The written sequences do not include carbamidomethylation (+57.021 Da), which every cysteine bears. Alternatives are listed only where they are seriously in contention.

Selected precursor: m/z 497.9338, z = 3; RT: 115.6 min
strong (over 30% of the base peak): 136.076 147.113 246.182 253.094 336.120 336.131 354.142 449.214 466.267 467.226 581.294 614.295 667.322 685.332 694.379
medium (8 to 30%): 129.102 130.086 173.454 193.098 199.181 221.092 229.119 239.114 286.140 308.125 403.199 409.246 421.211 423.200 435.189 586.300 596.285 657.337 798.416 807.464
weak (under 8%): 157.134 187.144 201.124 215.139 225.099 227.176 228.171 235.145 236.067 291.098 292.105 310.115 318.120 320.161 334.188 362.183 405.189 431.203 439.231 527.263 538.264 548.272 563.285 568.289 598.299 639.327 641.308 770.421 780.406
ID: DHTLFALIDGYVK
ID confidence: firm
Other possibilities: n/a
Modified residues: none; Chemical formula: C70H106N16O20; Share of listed intensity explained: 87%; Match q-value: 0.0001; Protein's organism: Fusobacterium nucleatum; Order taken from the database: D1-H2
Annotated peaks: {"129.10": "y1-H2O", "130.09": "y1-NH3", "136.08": "imm. Y", "147.11": "y1", "187.14": "int. TL-CO", "193.10": "int. GY-CO", "199.18": "int. LI-CO", "201.12": "int. ID-CO", "215.14": "int. TL", "221.09": "int. GY", "225.10": "a2", "227.18": "int. LI", "228.17": "y2-H2O", "229.12": "int. ID", "239.11": "int. HT", "246.18": "y2", "253.09": "b2", "286.14": "int. IDG", "320.16": "int. GYV", "336.12": "int. DGY", "336.13": "b3-H2O", "354.14": "b3", "409.25": "y3", "435.19": "int. DGYV", "439.23": "a4", "449.21": "b4-H2O", "466.27": "y4", "467.23": "b4", "563.29": "y5-H2O", "581.29": "y5", "586.30": "a5", "596.29": "b5-H2O", "614.30": "b5", "657.34": "a6", "667.32": "b6-H2O", "685.33": "b6", "694.38": "y6", "770.42": "a7", "780.41": "b7-H2O", "798.42": "b7", "807.46": "y7"}

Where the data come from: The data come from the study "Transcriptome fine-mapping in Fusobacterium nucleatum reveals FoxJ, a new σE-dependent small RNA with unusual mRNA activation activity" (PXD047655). Organism(s): Fusobacterium nucleatum subsp. nucleatum ATCC 23726. The sample: strain: ATCC 23726; material: cells; genome: NZ_CP028109.1. The proteins were cleaved with trypsin. Mass spectrometer Orbitrap Fusion, fragmentation HCD.